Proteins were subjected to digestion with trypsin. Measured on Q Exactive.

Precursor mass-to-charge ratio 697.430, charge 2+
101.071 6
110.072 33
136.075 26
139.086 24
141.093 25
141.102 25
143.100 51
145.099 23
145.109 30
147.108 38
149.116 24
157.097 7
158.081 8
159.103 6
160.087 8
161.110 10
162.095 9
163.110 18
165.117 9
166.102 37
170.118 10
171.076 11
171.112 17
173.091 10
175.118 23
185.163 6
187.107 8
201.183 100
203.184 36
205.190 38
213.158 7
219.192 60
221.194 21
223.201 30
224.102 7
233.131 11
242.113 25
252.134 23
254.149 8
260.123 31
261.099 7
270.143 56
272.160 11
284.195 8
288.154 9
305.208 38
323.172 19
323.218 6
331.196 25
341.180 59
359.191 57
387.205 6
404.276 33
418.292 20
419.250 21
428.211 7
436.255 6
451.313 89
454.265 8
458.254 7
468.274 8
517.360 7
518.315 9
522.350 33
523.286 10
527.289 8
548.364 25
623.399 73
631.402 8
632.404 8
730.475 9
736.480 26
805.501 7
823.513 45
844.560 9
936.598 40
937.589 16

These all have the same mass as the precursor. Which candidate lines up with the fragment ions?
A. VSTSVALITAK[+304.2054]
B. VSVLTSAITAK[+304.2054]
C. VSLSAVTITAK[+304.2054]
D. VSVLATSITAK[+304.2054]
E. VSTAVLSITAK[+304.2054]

E
The matched b and y ions number 6 for A, 5 for B, 7 for C, 6 for D and 10 for E.

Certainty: 0.99
Peak identities: 451.313 is y1 | 522.350 is y2 | 623.399 is y3 | 736.480 is y4 | 823.513 is y5 | 936.598 is y6 | 187.107 is b2 | 288.154 is b3 | 359.191 is b4 | 458.254 is b5 | 805.501 is y5-H2O | 270.143 is b3-H2O | 341.180 is b4-H2O | 331.196 is a4 | 242.113 is internal-STA-H2O | 254.149 is internal-TAV-H2O | 260.123 is internal-STA | 272.160 is internal-TAV | 284.195 is internal-AVL